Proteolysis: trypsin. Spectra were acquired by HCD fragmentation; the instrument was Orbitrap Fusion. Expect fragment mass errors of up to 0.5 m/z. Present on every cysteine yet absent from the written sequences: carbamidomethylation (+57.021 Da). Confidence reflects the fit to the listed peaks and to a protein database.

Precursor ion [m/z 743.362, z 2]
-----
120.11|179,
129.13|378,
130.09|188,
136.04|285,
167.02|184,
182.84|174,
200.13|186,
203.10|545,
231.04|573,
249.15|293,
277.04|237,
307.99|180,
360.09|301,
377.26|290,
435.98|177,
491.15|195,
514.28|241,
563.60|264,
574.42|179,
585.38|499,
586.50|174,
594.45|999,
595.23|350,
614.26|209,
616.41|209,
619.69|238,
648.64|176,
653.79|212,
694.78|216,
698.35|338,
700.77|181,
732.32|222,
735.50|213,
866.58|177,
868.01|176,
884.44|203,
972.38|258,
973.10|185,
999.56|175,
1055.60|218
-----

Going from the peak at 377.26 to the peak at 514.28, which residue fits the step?
gap=137.02; residue=histidine (H); residue mass=137.06

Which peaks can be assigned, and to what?
377.26	y(3) +VMK
514.28	y(4) +H
585.38	y(5) +A
698.35	y(6) +I
884.44	y(7) +W
1055.60	y(10) +GGG
231.04	b(2) +TE
360.09	b(3) +E
972.38	b(10)
129.13	y(1)-H2O
203.10	a(2)
586.50	y(5) isotope

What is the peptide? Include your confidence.
TEEAGGGWIAHVMK
Est. probability: 0.99

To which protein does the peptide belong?
Ribonuclease R (rnr, A0A7Y7QSR1, Sphingomonas sanguinis), residues 125 to 138.